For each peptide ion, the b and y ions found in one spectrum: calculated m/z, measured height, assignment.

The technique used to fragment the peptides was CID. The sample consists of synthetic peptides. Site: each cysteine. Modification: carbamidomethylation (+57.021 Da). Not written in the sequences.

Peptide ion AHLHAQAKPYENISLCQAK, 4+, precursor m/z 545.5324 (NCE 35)
209.103 3 b2
218.150 1 y2
230.127 1 b4²⁺
253.623 1 y4²⁺
265.645 1 b5²⁺
310.165 4 y5²⁺
322.187 1 b3
329.675 5 b6²⁺
346.208 2 y3
353.681 15 y6²⁺
365.193 1 b7²⁺
373.202 1 b10³⁺
410.223 7 y7²⁺
416.216 7 b11³⁺
429.241 1 b8²⁺
454.230 23 b12³⁺
459.246 4 b4
467.245 1 y8²⁺
477.767 15 b9²⁺
491.925 68 b13³⁺
506.239 41 y4
520.935 35 b14³⁺
530.283 2 b5
550.615 1 y14³⁺
559.299 2 b10²⁺
574.294 1 y15³⁺
611.974 2 b16³⁺
619.323 35 y5
623.820 12 b11²⁺
657.675 10 y17³⁺
658.342 12 b6
661.824 1 y11²⁺
678.339 3 b18³⁺
680.841 92 b12²⁺
703.362 3 y18³⁺
706.355 100 y6
725.872 1 y12²⁺
729.379 9 b7
737.383 32 b13²⁺
761.390 3 y13²⁺
780.900 10 b14²⁺
819.439 5 y7
825.419 1 y14²⁺
837.442 2 b15²⁺
857.474 1 b8
860.938 1 y15²⁺
917.457 1 b16²⁺
933.482 1 y8
954.527 1 b9
981.486 1 b17²⁺
1062.525 1 y9
1117.590 1 b10
1225.588 1 y10
1322.641 1 y11
1360.676 1 b12

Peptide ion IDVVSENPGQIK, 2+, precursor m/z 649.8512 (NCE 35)
229.118 5 b2
260.197 7 y2
328.187 27 b3
388.255 5 y3
427.255 21 b4
436.727 1 y8²⁺
445.277 5 y4
486.261 3 y9²⁺
514.287 6 b5
535.796 20 y10²⁺
542.330 40 y5
593.309 1 y11²⁺
643.330 2 b6
656.373 14 y6
757.373 20 b7
785.415 24 y7
854.425 4 b8
872.447 100 y8
911.447 4 b9
971.516 40 y9
1039.505 14 b10
1070.584 9 y10
1152.589 14 b11
1185.611 1 y11

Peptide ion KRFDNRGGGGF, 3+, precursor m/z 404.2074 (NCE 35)
166.086 24 y1
223.108 6 y2
274.153 8 b4²⁺
275.640 1 y6²⁺
280.129 1 y3
285.203 1 b2
331.174 1 b5²⁺
332.662 1 y7²⁺
337.151 1 y4
390.175 1 y8²⁺
394.172 3 y5
409.225 1 b6²⁺
432.272 1 b3
437.736 1 b7²⁺
463.709 1 y9²⁺
466.246 2 b8²⁺
494.757 13 b9²⁺
523.268 100 b10²⁺
541.760 5 y10²⁺
547.299 2 b4
550.273 1 y6
661.342 1 b5
664.316 5 y7
779.343 1 y8
926.411 1 y9

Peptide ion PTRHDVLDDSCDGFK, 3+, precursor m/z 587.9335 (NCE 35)
176.105 1 y3²⁺
199.108 1 b2
246.638 2 b4²⁺
294.181 2 y2
304.151 75 b5²⁺
351.203 22 y3
353.685 100 b6²⁺
355.209 8 b3
357.150 2 y6²⁺
410.227 79 b7²⁺
414.663 1 y7²⁺
466.230 6 y4
467.741 78 b8²⁺
472.177 2 y8²⁺
492.268 7 b4
525.254 49 b9²⁺
528.719 14 y9²⁺
568.770 16 b10²⁺
607.295 27 b5
626.260 11 y5
635.766 1 y11²⁺
648.786 4 b11²⁺
704.296 5 y12²⁺
706.299 73 b12²⁺
706.363 73 b6
713.292 32 y6
734.810 11 b13²⁺
782.346 6 y13²⁺
808.344 21 b14²⁺
819.447 9 b7
828.319 49 y7
832.870 15 y14²⁺
934.474 3 b8
943.346 78 y8
1049.501 1 b9
1056.430 43 y9
1136.533 1 b10
1155.499 7 y10
1270.526 1 y11
1296.564 1 b11

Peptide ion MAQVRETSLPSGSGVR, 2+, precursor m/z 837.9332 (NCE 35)
274.187 2 y2
331.143 9 b3
331.209 9 y3
418.241 4 y4
430.212 4 b4
430.235 4 y9²⁺
452.221 1 b8²⁺
475.262 6 y5
480.759 4 y10²⁺
545.280 5 y11²⁺
557.290 3 b10²⁺
562.294 6 y6
586.313 14 b5
623.331 10 y12²⁺
629.316 3 b12²⁺
659.347 100 y7
672.832 14 b13²⁺
672.865 14 y13²⁺
701.343 2 b14²⁺
715.356 17 b6
736.894 6 y14²⁺
772.413 33 y15²⁺
772.431 33 y8
816.403 39 b7
859.463 28 y9
903.435 13 b8
960.511 44 y10
1016.519 73 b9
1089.553 53 y11
1113.572 4 b10
1200.604 7 b11
1245.655 1 y12
1257.626 9 b12
1344.658 7 b13
1344.723 7 y13
1401.679 6 b14
1472.782 20 y14
1500.748 24 b15

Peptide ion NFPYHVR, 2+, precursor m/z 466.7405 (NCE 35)
175.119 4 y1
262.119 20 b2
274.187 1 y2
287.658 1 y4²⁺
330.150 1 b5²⁺
336.185 27 y5²⁺
359.171 2 b3
379.685 1 b6²⁺
409.719 8 y6²⁺
411.246 3 y3
522.235 1 b4
574.310 2 y4
659.294 1 b5
671.362 100 y5
758.362 1 b6
818.431 1 y6

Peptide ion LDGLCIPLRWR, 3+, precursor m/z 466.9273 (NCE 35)
175.119 1 y1
181.103 1 y2²⁺
229.118 3 b2
259.153 1 y3²⁺
286.140 2 b3
315.695 1 y4²⁺
361.198 1 y2
364.222 4 y5²⁺
399.224 1 b4
420.764 8 y6²⁺
500.779 27 y7²⁺
517.299 1 y3
519.792 1 b9²⁺
557.321 8 y8²⁺
559.254 1 b5
585.832 23 y9²⁺
630.383 1 y4
643.345 100 y10²⁺
672.339 2 b6
727.436 1 y5
769.391 1 b7
882.475 1 b8

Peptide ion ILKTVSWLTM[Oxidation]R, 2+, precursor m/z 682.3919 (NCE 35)
227.175 2 b2
278.197 1 b5²⁺
322.154 2 y2
355.270 8 b3
405.202 1 y6²⁺
423.202 14 y3
456.318 15 b4
471.295 1 b8²⁺
505.260 1 y8²⁺
536.286 13 y4
555.386 18 b5
569.308 100 y9²⁺
595.336 2 b10²⁺
625.850 12 y10²⁺
642.419 12 b6
722.365 20 y5
809.397 68 y6
828.498 9 b7
908.466 36 y7
941.582 9 b8
1009.514 64 y8
1042.630 2 b9
1137.609 12 y9
1189.665 2 b10
1250.693 1 y10

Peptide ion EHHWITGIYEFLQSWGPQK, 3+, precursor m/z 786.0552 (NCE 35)
267.109 1 b2
275.171 1 y2
308.166 1 y5²⁺
351.682 1 y6²⁺
352.169 1 b5²⁺
372.224 22 y3
404.168 1 b3
415.711 2 y7²⁺
429.246 57 y4
431.204 3 b7²⁺
472.253 1 y8²⁺
487.746 6 b8²⁺
545.788 3 y9²⁺
569.277 8 b9²⁺
590.247 2 b4
610.309 2 y10²⁺
615.325 26 y5
633.799 19 b10²⁺
691.841 18 y11²⁺
702.357 35 y6
703.331 16 b5
707.333 28 b11²⁺
748.383 3 y12²⁺
763.875 63 b12²⁺
776.893 20 y13²⁺
804.379 2 b6
827.904 51 b13²⁺
830.416 25 y7
861.400 3 b7
871.420 39 b14²⁺
943.500 11 y8
964.460 100 b15²⁺
974.484 7 b8
976.999 4 y16²⁺
992.971 83 b16²⁺
1041.497 3 b17²⁺
1090.568 7 y9
1114.058 2 y18²⁺
1137.548 4 b9
1219.611 3 y10
1266.590 2 b10
1382.674 1 y11
1413.659 1 b11
1526.743 1 b12
1654.801 1 b13

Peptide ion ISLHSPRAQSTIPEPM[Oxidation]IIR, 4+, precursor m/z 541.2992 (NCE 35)
175.119 1 y1
201.123 1 b2
201.147 1 y3²⁺
226.137 1 b4²⁺
264.489 1 b7³⁺
288.168 2 b8³⁺
288.203 2 y2
318.179 1 b6²⁺
323.191 42 y5²⁺
387.713 4 y6²⁺
396.230 1 b7²⁺
401.287 5 y3
431.242 3 b12³⁺
431.748 3 b8²⁺
436.239 54 y7²⁺
451.266 2 b4
463.593 5 b13³⁺
506.607 9 b14³⁺
539.294 1 b10²⁺
542.299 1 y14³⁺
548.323 2 y4
571.310 2 y15³⁺
589.817 19 b11²⁺
625.665 4 b17³⁺
635.351 2 b6
645.375 20 y5
646.359 100 b12²⁺
650.850 1 y11²⁺
654.691 8 y17³⁺
663.359 3 b18³⁺
686.369 2 y12²⁺
694.886 3 b13²⁺
759.407 59 b14²⁺
764.419 1 y13²⁺
774.418 1 y6
791.452 1 b7
856.462 1 y15²⁺
862.489 1 b8
871.471 8 y7
881.451 1 b16²⁺
924.991 1 y16²⁺
937.993 1 b17²⁺
981.533 1 y17²⁺
984.555 1 y8
994.535 1 b18²⁺
1291.712 1 b12

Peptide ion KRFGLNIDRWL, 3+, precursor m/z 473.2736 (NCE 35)
143.105 1 b2²⁺
245.150 1 b4²⁺
285.203 3 b2
295.158 1 y4²⁺
301.692 7 b5²⁺
318.181 4 y2
351.700 13 y5²⁺
358.714 9 b6²⁺
408.722 7 y6²⁺
415.256 22 b7²⁺
432.272 2 b3
472.769 1 b8²⁺
474.282 1 y3
489.293 2 b4
550.820 4 b9²⁺
567.309 2 y9²⁺
589.309 100 y4
602.377 16 b5
643.859 8 b10²⁺
645.359 9 y10²⁺
702.393 40 y5
716.420 7 b6
816.436 8 y6
829.504 1 b7
944.531 1 b8
1133.610 1 y9